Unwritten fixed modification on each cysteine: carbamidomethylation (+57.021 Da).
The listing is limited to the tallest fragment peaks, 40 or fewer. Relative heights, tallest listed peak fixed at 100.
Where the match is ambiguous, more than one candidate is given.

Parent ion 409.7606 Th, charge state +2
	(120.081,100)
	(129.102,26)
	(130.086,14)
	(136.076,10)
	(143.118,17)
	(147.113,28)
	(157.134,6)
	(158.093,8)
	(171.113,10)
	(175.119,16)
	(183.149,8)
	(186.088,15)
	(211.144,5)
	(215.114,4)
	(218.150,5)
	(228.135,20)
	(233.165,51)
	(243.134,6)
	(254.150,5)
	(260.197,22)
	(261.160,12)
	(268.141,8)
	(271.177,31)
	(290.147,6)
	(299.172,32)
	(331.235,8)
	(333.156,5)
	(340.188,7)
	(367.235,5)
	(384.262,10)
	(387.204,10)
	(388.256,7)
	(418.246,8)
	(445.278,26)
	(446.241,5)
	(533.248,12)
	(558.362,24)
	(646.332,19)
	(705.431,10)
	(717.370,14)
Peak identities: [(147.11, "y1"), (260.20, "y2"), (331.24, "y3"), (388.26, "y4"), (445.28, "y5"), (558.36, "y6"), (705.43, "y7"), (261.16, "b2"), (129.10, "y1-H2O"), (130.09, "y1-NH3"), (233.17, "a2"), (143.12, "internal LG-CO"), (171.11, "internal LG"), (186.09, "internal GGA"), (228.14, "internal LGG"), (299.17, "internal LGGA"), (120.08, "imm. F")]
Proposed peptide: IFLGGALK
Match confidence: 99%
Also possible: none
PTMs: none; Elemental formula: C40H67N9O9; Monoisotopic mass: 817.5062 Da; Explained intensity: 67%; Bonds covered: 7 of 7; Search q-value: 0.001; Species: Fusobacterium nucleatum

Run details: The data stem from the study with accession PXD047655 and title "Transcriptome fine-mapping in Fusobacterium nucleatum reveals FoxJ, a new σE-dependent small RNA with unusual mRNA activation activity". Derived from Fusobacterium nucleatum subsp. nucleatum ATCC 23726. Conditions of this sample: strain: ATCC 23726; material: cells; genome: NZ_CP028109.1. Peptides were produced with trypsin as the protease. MS/MS on Orbitrap Fusion, fragmentation by HCD.